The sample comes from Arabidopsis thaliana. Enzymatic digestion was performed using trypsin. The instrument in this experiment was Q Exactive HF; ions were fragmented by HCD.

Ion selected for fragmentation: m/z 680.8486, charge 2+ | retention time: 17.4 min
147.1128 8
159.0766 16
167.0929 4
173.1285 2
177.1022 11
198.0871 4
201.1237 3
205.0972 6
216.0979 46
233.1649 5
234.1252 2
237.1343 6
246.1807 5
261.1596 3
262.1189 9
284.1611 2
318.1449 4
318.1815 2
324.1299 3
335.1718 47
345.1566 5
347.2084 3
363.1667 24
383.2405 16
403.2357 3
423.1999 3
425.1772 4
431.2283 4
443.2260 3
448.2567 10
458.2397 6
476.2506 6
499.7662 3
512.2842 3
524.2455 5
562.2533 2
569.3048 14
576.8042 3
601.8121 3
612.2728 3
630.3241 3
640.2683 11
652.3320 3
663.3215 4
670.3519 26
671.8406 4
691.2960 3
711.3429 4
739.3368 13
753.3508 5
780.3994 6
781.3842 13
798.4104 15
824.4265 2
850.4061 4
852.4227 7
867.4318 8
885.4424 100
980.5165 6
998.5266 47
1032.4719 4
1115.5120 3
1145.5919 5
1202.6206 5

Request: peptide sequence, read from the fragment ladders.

For the precursor at m/z 680.8486 in charge state 2+, the neutral mass is 1359.683 Da.

Reading from the C-terminal end, the y series starts at water plus a proton (19.018):
y1 147.1128: +128.0950 = K
y2 246.1807: +99.0679 = V
y3 383.2405: +137.0598 = H
y4 512.2842: +129.0437 = E
y5 569.3048: +57.0206 = G
y6 670.3519: +101.0471 = T
y7 798.4104: +128.0585 = Q
y8 885.4424: +87.0320 = S
y9 998.5266: +113.0842 = L/I
y10 1145.5919: +147.0653 = F
y11 1202.6206: +57.0287 = G
MH+ - last y ion: 158.07 = possibly A + S, or G + T (order not shown)

Reading the b ions from the N-terminus, with a proton (1.007) as the start:
b2 159.0766: +158.0693 = possibly A + S, or G + T (order not shown)
b3 216.0979: +57.0213 = G
b4 363.1667: +147.0688 = F
b5 476.2506: +113.0839 = L/I
b(n) 1115.5120: +639.2614 = an unassigned stretch
End of the b ladder to MH+ - H2O: 227.17 = possibly K + V (order not shown)

Result: (158.0693 Da)GFLSQTGEHVK, incomplete where a mass is shown. L is written for L/I.

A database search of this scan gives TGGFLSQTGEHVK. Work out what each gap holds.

The gap of 158.0693 is TG, calculated 158.069.
Calculated mass 1359.678 Da; observed 1359.683 Da.

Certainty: near certain, 99%
Fragment ions: 885.4424 -> y8; 998.5266 -> y9; 335.1718 -> a4; 216.0979 -> b3; 670.3519 -> y6; 363.1667 -> b4; 159.0766 -> b2; 383.2405 -> y3; 798.4104 -> y7; 569.3048 -> y5; 781.3842 -> y7-17; 177.1022 -> internal GF-28; 448.2567 -> a5; 262.1189 -> internal GGF; 867.4318 -> y8-18; 147.1128 -> y1; 476.2506 -> b5; 780.3994 -> y7-18; 237.1343 -> internal HV; 458.2397 -> b5-18; 205.0972 -> internal GF; 980.5165 -> y9-18; 246.1807 -> y2; 233.1649 -> internal FL-28; 1145.5919 -> y10; 345.1566 -> b4-18; 1202.6206 -> y11; 671.8406 -> parent-18^2; 198.0871 -> b3-18; 425.1772 -> internal TGEH; 601.8121 -> y11^2; 630.3241 -> y12^2; 201.1237 -> internal LS; 443.2260 -> y8^2; 512.2842 -> y4; 499.7662 -> y9^2; 1115.5120 -> b11; 423.1999 -> internal GEHV; 324.1299 -> internal GEH; 261.1596 -> internal FL; 318.1815 -> internal GFL; 173.1285 -> internal LS-28